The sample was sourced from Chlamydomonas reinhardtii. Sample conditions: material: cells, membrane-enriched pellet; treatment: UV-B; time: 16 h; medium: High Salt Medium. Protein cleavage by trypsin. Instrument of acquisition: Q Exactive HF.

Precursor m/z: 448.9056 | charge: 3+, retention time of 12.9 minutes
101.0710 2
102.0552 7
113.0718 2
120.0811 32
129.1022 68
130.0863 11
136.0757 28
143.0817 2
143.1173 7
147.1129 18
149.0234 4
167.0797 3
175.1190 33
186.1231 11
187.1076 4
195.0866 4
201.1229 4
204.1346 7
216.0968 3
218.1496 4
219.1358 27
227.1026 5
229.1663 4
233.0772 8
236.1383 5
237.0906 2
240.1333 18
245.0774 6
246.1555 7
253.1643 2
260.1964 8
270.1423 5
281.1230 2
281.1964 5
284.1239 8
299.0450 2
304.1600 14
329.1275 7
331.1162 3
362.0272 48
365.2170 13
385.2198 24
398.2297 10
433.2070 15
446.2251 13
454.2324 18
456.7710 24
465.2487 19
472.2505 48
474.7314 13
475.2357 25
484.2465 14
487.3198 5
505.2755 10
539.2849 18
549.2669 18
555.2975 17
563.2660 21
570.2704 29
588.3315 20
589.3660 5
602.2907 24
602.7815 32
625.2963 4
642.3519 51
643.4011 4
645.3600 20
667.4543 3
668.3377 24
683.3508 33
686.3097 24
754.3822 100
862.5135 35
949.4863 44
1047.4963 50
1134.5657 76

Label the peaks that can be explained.
y1+ +R at 175.12, y2+ +E at 304.16, y3+ +E at 433.21, y4+ +H at 570.27, y5+ +L at 683.35, y6+ +A at 754.38, y7++ +H at 446.23, y8++ +G at 474.73, y10+ +SV at 1134.57, imm. E at 102.06

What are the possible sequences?
LPSVGHALHEER
Match probability: 99%

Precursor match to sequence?
Compared with the calculated m/z (448.9055), the error amounts to +0.3 ppm.

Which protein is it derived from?
Betaine lipid synthase (BTA1, Q6DN05), residues 270 to 281.